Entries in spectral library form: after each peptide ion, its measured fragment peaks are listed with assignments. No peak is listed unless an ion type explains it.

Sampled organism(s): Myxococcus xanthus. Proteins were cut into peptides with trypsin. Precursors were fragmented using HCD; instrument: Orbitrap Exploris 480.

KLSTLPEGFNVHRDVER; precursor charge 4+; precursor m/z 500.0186
```text
	284.1607 [118] (internal-LST-H2O)
	302.1702 [35] (internal-LST)
	329.2187 [35] (b3+)
	402.2711 [32] (a4+)
	403.2310 [113] (y3+)
	406.2119 [57] (y6++)
	410.2112 [40] (y10+++)
	412.2542 [144] (b4-H2O+)
	430.2660 [231] (b4+)
	455.7472 [70] (y7++)
	485.5759 [762] (y12+++)
	504.2587 [36] (y8-NH3++)
	512.7674 [161] (y8++)
	515.3578 [134] (a5+)
	518.2526 [62] (y4+)
	543.3501 [536] (b5+)
	586.3022 [151] (y9++)
	606.3002 [92] (y10-NH3++)
	614.8119 [999] (y10++)
	670.3247 [172] (y11-H2O++)
	679.3326 [733] (y11++)
	718.8558 [33] (y12-H2O++)
	719.3472 [90] (y12-NH3++)
	727.8592 [818] (y12++)
```
ID confidence: 0.99